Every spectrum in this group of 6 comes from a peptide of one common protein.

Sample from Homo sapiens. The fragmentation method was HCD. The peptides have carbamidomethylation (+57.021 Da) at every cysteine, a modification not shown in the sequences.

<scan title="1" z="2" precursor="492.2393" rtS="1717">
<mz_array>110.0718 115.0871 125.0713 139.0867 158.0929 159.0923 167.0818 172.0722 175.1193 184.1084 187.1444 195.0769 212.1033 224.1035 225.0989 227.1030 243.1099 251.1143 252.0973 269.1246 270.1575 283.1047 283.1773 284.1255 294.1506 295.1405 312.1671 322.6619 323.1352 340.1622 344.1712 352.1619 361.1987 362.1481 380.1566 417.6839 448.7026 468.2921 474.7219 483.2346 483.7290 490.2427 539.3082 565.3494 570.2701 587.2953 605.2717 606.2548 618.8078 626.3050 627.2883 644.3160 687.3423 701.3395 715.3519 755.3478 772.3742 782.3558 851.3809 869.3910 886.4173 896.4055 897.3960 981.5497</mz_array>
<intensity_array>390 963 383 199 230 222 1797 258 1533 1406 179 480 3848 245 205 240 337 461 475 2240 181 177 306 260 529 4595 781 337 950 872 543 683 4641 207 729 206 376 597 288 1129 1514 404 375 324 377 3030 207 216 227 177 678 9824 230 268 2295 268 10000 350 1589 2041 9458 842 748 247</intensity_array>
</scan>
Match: PNGAGPEWR, secure
Fragment ions:
* 158.0929 = y1-NH3
* 159.0923 = immonium W
* 172.0722 = internal-NG
* 175.1193 = y1
* 184.1084 = a2
* 195.0769 = b2-NH3
* 212.1033 = b2
* 227.1030 = internal-PE
* 243.1099 = internal-NGA
* 251.1143 = b3-H2O
* 252.0973 = b3-NH3
* 269.1246 = b3
* 284.1255 = internal-GPE
* 294.1506 = y4++
* 312.1671 = a4
* 322.6619 = y5++
* 323.1352 = b4-NH3
* 340.1622 = b4
* 344.1712 = y2-NH3
* 361.1987 = y2
* 380.1566 = b5-NH3
* 483.2346 = precursor-H2O++
* 483.7290 = precursor-NH3++
* 490.2427 = y3
* 570.2701 = y4-NH3
* 587.2953 = y4
* 605.2717 = b7-H2O
* 606.2548 = b7-NH3
* 626.3050 = y5-H2O
* 627.2883 = y5-NH3
* 644.3160 = y5
* 715.3519 = y6
* 755.3478 = y7-NH3
* 772.3742 = y7
* 869.3910 = y8-NH3
* 886.4173 = y8

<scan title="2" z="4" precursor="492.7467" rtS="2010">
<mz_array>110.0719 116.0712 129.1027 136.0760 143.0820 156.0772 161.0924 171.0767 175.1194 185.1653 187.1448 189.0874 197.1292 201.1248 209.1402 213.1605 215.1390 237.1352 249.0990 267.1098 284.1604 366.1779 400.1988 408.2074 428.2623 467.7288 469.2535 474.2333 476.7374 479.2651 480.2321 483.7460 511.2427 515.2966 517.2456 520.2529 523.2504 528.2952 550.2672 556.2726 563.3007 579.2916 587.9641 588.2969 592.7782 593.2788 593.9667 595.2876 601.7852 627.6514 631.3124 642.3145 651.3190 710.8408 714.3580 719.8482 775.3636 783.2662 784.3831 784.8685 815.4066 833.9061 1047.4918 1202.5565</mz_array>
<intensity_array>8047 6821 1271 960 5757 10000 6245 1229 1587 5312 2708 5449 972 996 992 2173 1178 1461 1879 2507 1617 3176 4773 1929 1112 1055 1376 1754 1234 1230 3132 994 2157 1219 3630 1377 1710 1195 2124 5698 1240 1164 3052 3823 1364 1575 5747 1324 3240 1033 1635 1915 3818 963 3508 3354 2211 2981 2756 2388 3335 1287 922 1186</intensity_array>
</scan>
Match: STLVEHVYSHTGEKPFH, secure
Fragment ions:
* 110.0719 = immonium H
* 136.0760 = immonium Y
* 156.0772 = y1
* 161.0924 = a2
* 171.0767 = b2-H2O
* 185.1653 = internal-LV-CO
* 187.1448 = internal-TL-CO
* 189.0874 = b2
* 197.1292 = internal-TL-H2O
* 209.1402 = internal-HV-CO
* 213.1605 = internal-LV
* 215.1390 = internal-TL
* 237.1352 = internal-HV
* 249.0990 = internal-EH-H2O
* 267.1098 = internal-EH
* 284.1604 = b3-H2O
* 366.1779 = internal-VEH
* 400.1988 = y3
* 408.2074 = y7++
* 467.7288 = y8-H2O++
* 476.7374 = y8++
* 479.2651 = internal-LVEH
* 480.2321 = y12+++
* 511.2427 = y9-H2O++
* 520.2529 = y9++
* 523.2504 = y13+++
* 528.2952 = y4
* 556.2726 = y14+++
* 592.7782 = y10-H2O++
* 593.2788 = y10-H2O++ M+1
* 593.9667 = y15+++
* 601.7852 = y10++
* 627.6514 = y16+++
* 642.3145 = y11-H2O++
* 651.3190 = y11++
* 710.8408 = y12-H2O++
* 714.3580 = y6
* 719.8482 = y12++
* 775.3636 = y13-H2O++
* 815.4066 = y7
* 833.9061 = y14++
* 1202.5565 = y10

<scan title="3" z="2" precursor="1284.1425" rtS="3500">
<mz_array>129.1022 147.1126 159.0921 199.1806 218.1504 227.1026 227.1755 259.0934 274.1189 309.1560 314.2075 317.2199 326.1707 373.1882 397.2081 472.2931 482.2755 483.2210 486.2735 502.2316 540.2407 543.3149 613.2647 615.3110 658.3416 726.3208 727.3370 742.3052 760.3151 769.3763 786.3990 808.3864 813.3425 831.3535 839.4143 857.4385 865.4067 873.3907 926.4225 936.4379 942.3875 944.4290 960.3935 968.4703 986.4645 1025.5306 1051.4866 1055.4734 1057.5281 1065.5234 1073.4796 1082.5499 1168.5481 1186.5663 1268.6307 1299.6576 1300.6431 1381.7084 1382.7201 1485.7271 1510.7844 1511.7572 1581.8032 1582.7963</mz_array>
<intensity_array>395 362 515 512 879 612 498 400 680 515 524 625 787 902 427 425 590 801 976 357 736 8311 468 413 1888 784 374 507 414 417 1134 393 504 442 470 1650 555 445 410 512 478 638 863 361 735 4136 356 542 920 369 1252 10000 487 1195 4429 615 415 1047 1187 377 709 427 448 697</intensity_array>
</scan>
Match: LISWVEEEAELWGPAAQDPEVAK, secure
Fragment ions:
* 129.1022 = y1-H2O
* 147.1126 = y1
* 159.0921 = immonium W
* 199.1806 = a2
* 218.1504 = y2
* 227.1026 = internal-PE
* 227.1755 = b2
* 259.0934 = internal-EE
* 274.1189 = internal-SW
* 314.2075 = b3
* 317.2199 = y3
* 326.1707 = internal-PEV
* 373.1882 = internal-SWV
* 397.2081 = internal-PEVA
* 482.2755 = b4-H2O
* 483.2210 = internal-PAAQD
* 486.2735 = internal-ISWV
* 502.2316 = internal-SWVE
* 543.3149 = y5
* 658.3416 = y6
* 769.3763 = y7-NH3
* 786.3990 = y7
* 857.4385 = b7
* 968.4703 = b8-H2O
* 1025.5306 = y10
* 1057.5281 = b9
* 1065.5234 = y11-NH3
* 1082.5499 = y11
* 1168.5481 = b10-H2O
* 1186.5663 = b10
* 1268.6307 = y12
* 1299.6576 = b11
* 1381.7084 = y13
* 1382.7201 = y13 M+1
* 1485.7271 = b12
* 1581.8032 = y15
* 1582.7963 = y15 M+1

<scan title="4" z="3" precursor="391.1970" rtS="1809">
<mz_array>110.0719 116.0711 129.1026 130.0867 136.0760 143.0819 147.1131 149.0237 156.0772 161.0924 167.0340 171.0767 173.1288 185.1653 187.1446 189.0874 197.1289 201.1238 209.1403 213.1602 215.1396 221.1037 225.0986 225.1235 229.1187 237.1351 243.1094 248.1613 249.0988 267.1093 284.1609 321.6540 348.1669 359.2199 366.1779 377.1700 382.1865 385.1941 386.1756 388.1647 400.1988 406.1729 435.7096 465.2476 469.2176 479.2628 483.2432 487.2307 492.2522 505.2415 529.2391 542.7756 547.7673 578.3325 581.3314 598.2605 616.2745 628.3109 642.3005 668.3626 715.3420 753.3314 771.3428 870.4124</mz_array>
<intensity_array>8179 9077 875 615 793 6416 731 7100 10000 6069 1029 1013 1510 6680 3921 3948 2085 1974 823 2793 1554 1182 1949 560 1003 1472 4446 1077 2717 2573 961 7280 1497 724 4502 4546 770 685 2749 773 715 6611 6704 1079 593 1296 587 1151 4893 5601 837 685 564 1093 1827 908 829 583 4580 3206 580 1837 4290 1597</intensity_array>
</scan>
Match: STLVEHVYSH, secure
Fragment ions:
* 110.0719 = immonium H
* 136.0760 = immonium Y
* 156.0772 = y1
* 161.0924 = a2
* 171.0767 = b2-H2O
* 185.1653 = internal-LV-CO
* 187.1446 = internal-TL-CO
* 189.0874 = b2
* 197.1289 = internal-TL-H2O
* 201.1238 = internal-VE-CO
* 209.1403 = internal-HV-CO
* 213.1602 = internal-LV
* 215.1396 = internal-TL
* 225.0986 = y2-H2O
* 229.1187 = internal-VE
* 237.1351 = internal-HV
* 243.1094 = y2
* 249.0988 = internal-EH-H2O
* 267.1093 = internal-EH
* 284.1609 = b3-H2O
* 321.6540 = y5++
* 348.1669 = internal-VEH-H2O
* 366.1779 = internal-VEH
* 377.1700 = y6-H2O++
* 385.1941 = precursor-H2O+++
* 386.1756 = y6++
* 388.1647 = y3-H2O
* 400.1988 = internal-HVY
* 406.1729 = y3
* 435.7096 = y7++
* 465.2476 = internal-VEHV
* 479.2628 = internal-LVEH
* 483.2432 = y8-H2O++
* 487.2307 = y4-H2O
* 492.2522 = y8++
* 505.2415 = y4
* 529.2391 = internal-EHVY
* 542.7756 = y9++
* 642.3005 = y5
* 753.3314 = y6-H2O
* 771.3428 = y6
* 870.4124 = y7

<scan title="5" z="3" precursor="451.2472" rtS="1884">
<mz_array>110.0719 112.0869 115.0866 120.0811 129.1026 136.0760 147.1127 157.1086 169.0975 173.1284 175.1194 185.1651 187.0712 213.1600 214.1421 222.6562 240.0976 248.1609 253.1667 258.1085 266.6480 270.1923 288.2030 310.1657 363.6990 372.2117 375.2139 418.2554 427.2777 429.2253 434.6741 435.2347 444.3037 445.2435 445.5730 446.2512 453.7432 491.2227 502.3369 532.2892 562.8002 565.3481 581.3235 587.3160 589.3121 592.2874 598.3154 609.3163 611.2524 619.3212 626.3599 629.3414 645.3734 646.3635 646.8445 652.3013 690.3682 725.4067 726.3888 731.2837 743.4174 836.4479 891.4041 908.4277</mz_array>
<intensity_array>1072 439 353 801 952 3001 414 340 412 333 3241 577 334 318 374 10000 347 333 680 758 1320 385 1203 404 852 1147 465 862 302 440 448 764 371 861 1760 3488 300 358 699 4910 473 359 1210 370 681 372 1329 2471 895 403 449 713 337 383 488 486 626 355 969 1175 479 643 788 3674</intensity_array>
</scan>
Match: RAFAYPSDLRR, secure
Fragment ions:
* 112.0869 = immonium R-NH3
* 120.0811 = immonium F
* 136.0760 = immonium Y
* 157.1086 = y1-H2O
* 175.1194 = y1
* 214.1421 = y3-NH3++
* 222.6562 = y3++
* 270.1923 = internal-LR
* 363.6990 = y6-NH3++
* 372.2117 = y6++
* 375.2139 = b3
* 418.2554 = a4
* 427.2777 = y3-NH3
* 429.2253 = b4-NH3
* 444.3037 = y3
* 445.2435 = precursor-H2O+++
* 445.5730 = precursor-NH3+++
* 446.2512 = b4
* 453.7432 = y7++
* 562.8002 = y9++
* 581.3235 = a5
* 589.3121 = b10++
* 592.2874 = b5-NH3
* 598.3154 = y10++
* 609.3163 = b5
* 629.3414 = y5-NH3
* 646.3635 = y5
* 725.4067 = y6-H2O
* 726.3888 = y6-NH3
* 743.4174 = y6
* 891.4041 = b8-NH3
* 908.4277 = b8

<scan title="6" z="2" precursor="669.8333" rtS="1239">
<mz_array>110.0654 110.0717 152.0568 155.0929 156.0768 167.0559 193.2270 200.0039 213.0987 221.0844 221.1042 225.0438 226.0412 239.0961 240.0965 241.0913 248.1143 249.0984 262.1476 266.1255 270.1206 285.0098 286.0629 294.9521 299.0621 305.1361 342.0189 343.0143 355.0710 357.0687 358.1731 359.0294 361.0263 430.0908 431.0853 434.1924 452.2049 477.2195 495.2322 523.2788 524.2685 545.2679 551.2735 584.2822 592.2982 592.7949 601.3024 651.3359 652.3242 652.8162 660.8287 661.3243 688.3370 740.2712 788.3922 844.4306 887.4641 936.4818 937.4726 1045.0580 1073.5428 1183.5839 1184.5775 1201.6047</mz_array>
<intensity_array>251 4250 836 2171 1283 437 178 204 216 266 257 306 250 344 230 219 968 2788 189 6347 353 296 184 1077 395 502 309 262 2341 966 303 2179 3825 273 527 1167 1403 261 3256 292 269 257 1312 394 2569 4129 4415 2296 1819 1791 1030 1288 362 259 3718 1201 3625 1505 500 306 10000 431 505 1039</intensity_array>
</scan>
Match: HQWVHRPGAGGH, secure
Fragment ions:
* 110.0717 = immonium H
* 156.0768 = y1
* 213.0987 = y2
* 249.0984 = b2-NH3
* 266.1255 = b2
* 270.1206 = y3
* 434.1924 = b3-H2O
* 452.2049 = b3
* 495.2322 = y6
* 523.2788 = a4
* 551.2735 = b4
* 592.2982 = b11++
* 592.7949 = y11-NH3++
* 601.3024 = y11++
* 651.3359 = y7
* 660.8287 = precursor-H2O++
* 661.3243 = precursor-NH3++
* 688.3370 = b5
* 788.3922 = y8
* 844.4306 = b6
* 887.4641 = y9
* 1073.5428 = y10
* 1183.5839 = b11
* 1184.5775 = y11-NH3
* 1201.6047 = y11

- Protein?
  Zinc finger protein 764 (ZNF764, Q96H86).

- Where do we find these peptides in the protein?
  PNGAGPEWR (13-21), LISWVEEEAELWGPAAQDPEVAK (74-96), STLVEHVYSH (188-197), STLVEHVYSHTGEKPFH (188-204), RAFAYPSDLRR (294-304), HQWVHRPGAGGH (361-372).

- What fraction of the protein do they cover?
  The protein has 408 residues and they cover 72 of them (18%).